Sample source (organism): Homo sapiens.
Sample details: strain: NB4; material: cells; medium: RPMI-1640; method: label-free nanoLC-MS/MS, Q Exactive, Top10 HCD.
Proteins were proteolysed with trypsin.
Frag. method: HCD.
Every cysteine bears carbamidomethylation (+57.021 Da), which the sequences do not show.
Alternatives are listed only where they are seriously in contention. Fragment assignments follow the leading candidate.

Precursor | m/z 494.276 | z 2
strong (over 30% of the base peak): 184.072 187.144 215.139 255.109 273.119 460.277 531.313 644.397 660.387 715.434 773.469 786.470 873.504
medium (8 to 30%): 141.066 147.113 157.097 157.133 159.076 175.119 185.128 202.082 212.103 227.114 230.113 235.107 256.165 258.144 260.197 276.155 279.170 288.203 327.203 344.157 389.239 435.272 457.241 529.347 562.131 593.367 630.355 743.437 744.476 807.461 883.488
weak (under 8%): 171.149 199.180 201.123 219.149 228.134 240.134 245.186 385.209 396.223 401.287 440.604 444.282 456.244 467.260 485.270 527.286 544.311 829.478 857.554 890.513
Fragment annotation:
- y1 +K, 147.113
- y2 +E, 276.155
- y3 +L, 389.239
- y4 +A, 460.277
- y5 +A, 531.313
- y6 +L, 644.397
- y7 +A, 715.434
- y8 +A, 786.470
- y9 +S, 873.504
- b2 +[+43.0058]-AS, 202.082
- b3 +A, 273.119
- b4 +A, 344.157
- b5 +L, 457.241
- y2-H2O, 258.144
- b2-H2O, 184.072
- b3-H2O, 255.109
- parent-H2O^2, 485.270
- internal SA-H2O, 141.066
- internal AL-CO, 157.133
- internal SA, 159.076
- internal AL, 185.128
- internal SAA-H2O, 212.103
- internal SAA, 230.113
- internal AAL, 256.165
- internal AALA, 327.203
- internal AALE, 385.209
Possible peptides: {"[+43.0058]-ASAALAALEK": 0.99}
Monoisotopic mass: 986.5397 Da
Share of listed intensity explained: 61%
Bond coverage: 9 of 9
Source protein: Spermatid perinuclear RNA-binding protein (STRBP, Q96SI9)
Taxon: Homo sapiens
Measured neutral mass: 986.537 Da